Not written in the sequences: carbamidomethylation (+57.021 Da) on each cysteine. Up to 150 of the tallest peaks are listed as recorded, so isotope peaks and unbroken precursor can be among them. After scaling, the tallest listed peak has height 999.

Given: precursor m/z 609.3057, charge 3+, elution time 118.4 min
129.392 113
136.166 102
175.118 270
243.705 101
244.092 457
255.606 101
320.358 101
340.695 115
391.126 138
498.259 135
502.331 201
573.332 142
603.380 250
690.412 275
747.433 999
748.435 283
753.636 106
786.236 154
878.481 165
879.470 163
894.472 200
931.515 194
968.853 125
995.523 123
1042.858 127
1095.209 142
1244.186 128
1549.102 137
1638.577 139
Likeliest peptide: GGEMIETLTM[+15.9949]GSTTLIR, probability 80% / GGEM[+15.9949]IETLTMGSTTLIR, probability 20%
These differ only in where the modification sits.
Protein's organism: Sparus aurata
Annotation (first sequence):
175.118 → y1
244.092 → b3
498.259 → y9²⁺
502.331 → y4
603.380 → y5
690.412 → y6
747.433 → y7
748.435 → y7 13C
894.472 → y8
931.515 → y9-CH4SO
995.523 → y9

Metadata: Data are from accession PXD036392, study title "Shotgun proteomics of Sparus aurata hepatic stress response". organism=Sparus aurata. Experimental condition: material: liver; trial: overcrowding; time: 54 days. Enzyme: trypsin. The peptides were measured on Q Exactive.